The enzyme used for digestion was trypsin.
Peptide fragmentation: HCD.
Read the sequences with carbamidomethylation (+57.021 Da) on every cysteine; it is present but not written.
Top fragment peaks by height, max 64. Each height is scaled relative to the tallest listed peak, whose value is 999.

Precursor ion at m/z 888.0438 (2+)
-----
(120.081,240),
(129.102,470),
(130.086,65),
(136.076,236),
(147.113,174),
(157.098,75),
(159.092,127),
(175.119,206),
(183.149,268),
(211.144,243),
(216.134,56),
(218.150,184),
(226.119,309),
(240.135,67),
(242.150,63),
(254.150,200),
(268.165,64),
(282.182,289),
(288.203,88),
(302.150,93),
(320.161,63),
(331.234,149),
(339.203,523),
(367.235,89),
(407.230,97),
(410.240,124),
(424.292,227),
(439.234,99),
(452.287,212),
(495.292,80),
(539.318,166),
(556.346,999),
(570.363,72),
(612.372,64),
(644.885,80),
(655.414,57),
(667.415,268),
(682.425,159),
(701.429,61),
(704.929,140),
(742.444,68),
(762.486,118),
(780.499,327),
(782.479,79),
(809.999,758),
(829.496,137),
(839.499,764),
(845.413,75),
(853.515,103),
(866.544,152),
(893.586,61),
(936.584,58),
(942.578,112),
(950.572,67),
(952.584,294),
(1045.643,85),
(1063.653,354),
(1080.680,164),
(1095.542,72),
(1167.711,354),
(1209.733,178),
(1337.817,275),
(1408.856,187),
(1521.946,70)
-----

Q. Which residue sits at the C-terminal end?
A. Lysine, symbol K.

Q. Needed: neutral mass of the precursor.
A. The calculation (m/z − 1.00728) × 2 returns 1774.073 Da.

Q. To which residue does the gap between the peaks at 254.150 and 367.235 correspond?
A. The observed gap, 113.085, agrees with the residue mass of leucine or isoleucine (L/I), 113.084.

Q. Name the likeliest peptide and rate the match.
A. (carb)-IPLAGLSKLPSVPQIAK
Match probability: 0.99

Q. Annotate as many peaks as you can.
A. 147.113 (y1); 218.150 (y2); 331.234 (y3); 556.346 (y5); 655.414 (y6); 742.444 (y7); 839.499 (y8); 952.584 (y9); 1080.680 (y10); 1167.711 (y11); 1337.817 (y13); 1408.856 (y14); 704.929 (y14 2+); 1521.946 (y15); 809.999 (y16 2+); 157.098 (b1); 254.150 (b2); 367.235 (b3); 495.292 (b5); 936.584 (b9); 130.086 (y1-NH3); 539.318 (y5-NH3); 1063.653 (y10-NH3); 129.102 (a1); 183.149 (PL-CO internal); 211.144 (PL internal); 216.134 (SK internal); 226.119 (PQ internal); 242.150 (QI internal); 282.182 (PLA internal); 339.203 (PQI internal); 410.240 (PQIA internal); 452.287 (PLAGL internal)

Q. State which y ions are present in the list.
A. y1, y2, y3, y5, y6, y7, y8, y9, y10, y11, y13, y14, y15 and y16.

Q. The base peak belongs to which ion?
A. m/z 556.346 = y5; the last 5 residues (PQIAK), charge 1+.

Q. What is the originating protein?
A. Rap1 GTPase-activating protein 2 (RAP1GAP2, Q684P5), residues 209 to 225.